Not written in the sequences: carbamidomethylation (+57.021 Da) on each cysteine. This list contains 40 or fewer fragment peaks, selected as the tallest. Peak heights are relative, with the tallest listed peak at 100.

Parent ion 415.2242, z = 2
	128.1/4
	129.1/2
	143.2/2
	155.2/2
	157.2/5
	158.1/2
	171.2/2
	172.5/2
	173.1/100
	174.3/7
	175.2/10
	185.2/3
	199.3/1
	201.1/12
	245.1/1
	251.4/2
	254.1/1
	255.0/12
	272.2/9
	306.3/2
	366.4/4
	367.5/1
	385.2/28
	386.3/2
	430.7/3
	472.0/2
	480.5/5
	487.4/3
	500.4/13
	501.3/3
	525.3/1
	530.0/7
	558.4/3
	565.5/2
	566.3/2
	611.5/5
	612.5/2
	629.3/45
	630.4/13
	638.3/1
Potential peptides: {"SIEDLPR": "very high, 99%"}
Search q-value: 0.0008
Neutral mass: 828.434 Da
Residues the ladder does not order: S1-I2
Marked peaks: 173.1 -> a2, 629.3 -> y5, 385.2 -> y3, 500.4 -> y4, 630.4 -> y5 13C, 255.0 -> y2-NH3, 201.1 -> b2, 175.2 -> y1, 272.2 -> y2, 157.2 -> y1-H2O, 501.3 -> y4 13C, 558.4 -> b5, 386.3 -> y3 13C

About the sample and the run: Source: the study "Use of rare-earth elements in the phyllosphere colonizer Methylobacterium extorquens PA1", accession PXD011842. The sample material stems from Methylorubrum extorquens PA1. Sample details: strain: PA1; material: bacterial cells. Proteins were digested with trypsin. Run on Orbitrap Fusion, fragmented with HCD. Low-resolution MS/MS; allow 0.5 m/z on fragment masses.